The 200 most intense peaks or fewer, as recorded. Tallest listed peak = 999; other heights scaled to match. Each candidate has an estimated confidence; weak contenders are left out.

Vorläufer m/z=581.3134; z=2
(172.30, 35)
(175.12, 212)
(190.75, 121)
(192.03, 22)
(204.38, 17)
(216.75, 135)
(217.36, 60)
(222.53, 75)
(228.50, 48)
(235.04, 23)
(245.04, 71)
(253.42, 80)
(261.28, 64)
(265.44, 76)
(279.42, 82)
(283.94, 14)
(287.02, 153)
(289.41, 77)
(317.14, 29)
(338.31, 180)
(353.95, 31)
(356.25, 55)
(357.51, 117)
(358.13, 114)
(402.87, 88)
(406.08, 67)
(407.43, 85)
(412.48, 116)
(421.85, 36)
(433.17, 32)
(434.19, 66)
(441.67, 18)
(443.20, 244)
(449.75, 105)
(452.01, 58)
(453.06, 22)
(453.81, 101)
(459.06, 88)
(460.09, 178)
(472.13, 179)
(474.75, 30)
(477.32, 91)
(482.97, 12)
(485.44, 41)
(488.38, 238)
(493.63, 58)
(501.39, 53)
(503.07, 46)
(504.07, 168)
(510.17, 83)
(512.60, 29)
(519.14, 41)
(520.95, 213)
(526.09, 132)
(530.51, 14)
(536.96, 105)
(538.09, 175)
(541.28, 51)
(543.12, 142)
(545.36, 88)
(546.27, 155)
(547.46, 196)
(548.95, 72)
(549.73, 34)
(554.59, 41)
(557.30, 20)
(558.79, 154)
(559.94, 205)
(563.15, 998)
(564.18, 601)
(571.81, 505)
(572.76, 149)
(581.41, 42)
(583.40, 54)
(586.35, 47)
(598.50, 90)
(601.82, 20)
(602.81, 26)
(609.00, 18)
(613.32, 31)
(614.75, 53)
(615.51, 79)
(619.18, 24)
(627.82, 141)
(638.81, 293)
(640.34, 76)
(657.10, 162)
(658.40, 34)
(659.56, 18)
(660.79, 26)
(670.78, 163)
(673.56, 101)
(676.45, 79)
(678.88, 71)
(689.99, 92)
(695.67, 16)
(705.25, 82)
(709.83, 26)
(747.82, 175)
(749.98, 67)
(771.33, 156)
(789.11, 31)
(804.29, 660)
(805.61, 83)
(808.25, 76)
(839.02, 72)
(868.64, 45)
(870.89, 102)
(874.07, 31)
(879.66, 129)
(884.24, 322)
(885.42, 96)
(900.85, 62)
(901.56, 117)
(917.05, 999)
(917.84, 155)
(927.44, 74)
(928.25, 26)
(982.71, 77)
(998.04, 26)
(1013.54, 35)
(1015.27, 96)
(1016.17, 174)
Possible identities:
  MLLNAMNINK - 0.99
Elemental formula: C49H88N14O14S2
Precursor mass error: +6.6 ppm
Explained intensity: 25%
Protein: Amino acid ABC transporter ATP-binding protein (PAAT family) (C8U37_101160, A0A2T5IR73)
Residues: 1-10
Measured neutral mass: 1160.612 Da
Order taken from the database: M1-L2, N7-I8
Marked peaks:
245.04 → b2
358.13 → b3
402.87 → y7^2+
472.13 → b4
488.38 → y4
526.09 → b5-NH3
543.12 → b5
571.81 → parent-H2O^2+
619.18 → y5
771.33 → b7-NH3
804.29 → y7
901.56 → b8
917.05 → y8
1013.54 → y9-NH3
1015.27 → b9

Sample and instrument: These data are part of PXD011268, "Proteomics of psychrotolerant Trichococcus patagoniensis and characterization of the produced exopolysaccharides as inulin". Sample: Trichococcus patagoniensis. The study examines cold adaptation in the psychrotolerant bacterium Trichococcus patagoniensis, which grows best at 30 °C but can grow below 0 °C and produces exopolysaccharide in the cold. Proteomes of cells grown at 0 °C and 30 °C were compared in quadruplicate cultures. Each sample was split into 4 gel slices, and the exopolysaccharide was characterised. Proteins were digested with trypsin. The spectra come from LTQ Orbitrap, and fragmentation was by CID. Low-resolution MS/MS; allow 0.5 m/z on fragment masses.